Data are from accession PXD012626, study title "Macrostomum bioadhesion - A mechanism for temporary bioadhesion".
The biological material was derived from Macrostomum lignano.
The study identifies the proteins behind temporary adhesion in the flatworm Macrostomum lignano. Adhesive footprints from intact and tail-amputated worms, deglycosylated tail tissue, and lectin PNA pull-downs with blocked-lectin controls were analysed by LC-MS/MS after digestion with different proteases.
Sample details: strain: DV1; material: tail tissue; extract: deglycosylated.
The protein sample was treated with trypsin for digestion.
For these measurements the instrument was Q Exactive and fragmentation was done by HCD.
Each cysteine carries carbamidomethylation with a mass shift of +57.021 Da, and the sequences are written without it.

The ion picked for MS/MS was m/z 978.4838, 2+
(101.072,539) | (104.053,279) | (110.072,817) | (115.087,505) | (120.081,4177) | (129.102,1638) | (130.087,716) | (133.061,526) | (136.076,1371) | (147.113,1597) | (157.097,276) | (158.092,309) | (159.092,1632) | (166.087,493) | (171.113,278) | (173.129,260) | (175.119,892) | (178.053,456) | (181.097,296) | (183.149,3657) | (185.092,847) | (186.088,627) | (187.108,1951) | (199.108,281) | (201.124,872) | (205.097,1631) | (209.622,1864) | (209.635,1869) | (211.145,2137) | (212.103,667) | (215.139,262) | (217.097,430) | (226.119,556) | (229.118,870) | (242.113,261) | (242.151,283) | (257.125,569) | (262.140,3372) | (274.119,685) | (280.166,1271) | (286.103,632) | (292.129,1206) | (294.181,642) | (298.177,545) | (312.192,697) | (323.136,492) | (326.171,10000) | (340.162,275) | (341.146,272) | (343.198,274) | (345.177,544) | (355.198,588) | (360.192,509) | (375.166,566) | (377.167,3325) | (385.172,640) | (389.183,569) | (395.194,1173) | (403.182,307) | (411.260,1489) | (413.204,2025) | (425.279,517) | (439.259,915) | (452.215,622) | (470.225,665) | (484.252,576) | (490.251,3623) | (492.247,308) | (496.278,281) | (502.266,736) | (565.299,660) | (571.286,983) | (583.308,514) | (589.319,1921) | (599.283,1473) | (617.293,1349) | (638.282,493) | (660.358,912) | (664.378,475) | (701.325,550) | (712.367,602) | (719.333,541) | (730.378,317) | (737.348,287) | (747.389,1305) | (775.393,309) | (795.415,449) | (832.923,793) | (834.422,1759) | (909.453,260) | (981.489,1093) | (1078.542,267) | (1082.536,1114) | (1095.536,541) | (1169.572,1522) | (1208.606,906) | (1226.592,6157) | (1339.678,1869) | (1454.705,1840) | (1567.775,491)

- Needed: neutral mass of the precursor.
  Neutral mass = 2 × (m/z − 1.00728) = 1954.953 Da.

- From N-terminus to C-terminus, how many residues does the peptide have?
  The peptide has 19 residues.

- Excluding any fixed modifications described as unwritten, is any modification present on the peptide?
  Nope.

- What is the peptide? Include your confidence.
  #1 FGSPLDIGSTFSSAVIDDK: 0.99

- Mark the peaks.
  immonium F = 120.081, y1-H2O = 129.102, y1-NH3 = 130.087, y1 = 147.113, int SP-CO = 157.097, int IG = 171.113, int PL-CO = 183.149, int SP = 185.092, int LD-CO = 201.124, b2 = 205.097, int PL = 211.145, int LD = 229.118, int GSP = 242.113, y2 = 262.140, b3-H2O = 274.119, int SPL-H2O = 280.166, b3 = 292.129, int SPL = 298.177, int PLD = 326.171, int SSAV = 345.177, int GSPL = 355.198, y3 = 377.167, b4 = 389.183, int SPLD = 413.204, int PLDI = 439.259, b5-H2O = 484.252, y4 = 490.251, int PLDIG = 496.278, b5 = 502.266, int PLDIGS = 583.308, y5 = 589.319, b6-H2O = 599.283, b6 = 617.293, y6 = 660.358, b7-H2O = 712.367, b7 = 730.378, y7 = 747.389, y15-H2O(2+) = 775.393, y16(2+) = 832.923, y8 = 834.422, y9 = 981.489, y10 = 1082.536, y11 = 1169.572, y12 = 1226.592, y13 = 1339.678, y14 = 1454.705, y15 = 1567.775

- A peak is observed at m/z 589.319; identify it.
  m/z 589.319 is identified as y5, representing the last 5 residues (VIDDK), charge 1+.